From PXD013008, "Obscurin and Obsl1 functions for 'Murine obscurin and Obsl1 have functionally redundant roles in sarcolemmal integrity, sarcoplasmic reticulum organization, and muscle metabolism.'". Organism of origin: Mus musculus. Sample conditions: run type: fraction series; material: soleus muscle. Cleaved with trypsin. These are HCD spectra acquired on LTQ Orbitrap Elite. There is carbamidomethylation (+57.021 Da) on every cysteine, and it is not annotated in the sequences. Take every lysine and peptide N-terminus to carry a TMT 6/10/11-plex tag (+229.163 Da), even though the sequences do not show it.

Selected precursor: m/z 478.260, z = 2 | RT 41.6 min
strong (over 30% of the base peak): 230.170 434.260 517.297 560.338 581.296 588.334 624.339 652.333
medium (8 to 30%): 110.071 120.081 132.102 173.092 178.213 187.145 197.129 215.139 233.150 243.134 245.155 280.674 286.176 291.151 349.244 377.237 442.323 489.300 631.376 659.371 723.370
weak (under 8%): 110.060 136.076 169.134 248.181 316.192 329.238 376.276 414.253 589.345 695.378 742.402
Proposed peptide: FGM[Oxidation]AATL (99%)
Formula: C40[13C]4H71N8[15N]O12S | Theoretical neutral mass: 954.5047 Da | Explained intensity: 71% | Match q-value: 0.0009 | Organism: Mus musculus | Observed mass: 954.505 Da
Interpreted peaks: 120.081 = imm(F), 132.102 = y1, 173.092 = internal-AT, 215.139 = y2-18, 230.170 = whole tag, 233.150 = y2, 286.176 = y3-18, 349.244 = a1, 377.237 = b1, 434.260 = b2, 517.297 = b3-64, 581.296 = b3, 588.334 = b4-64, 624.339 = a4, 652.333 = b4, 659.371 = b5-64, 695.378 = a5, 723.370 = b5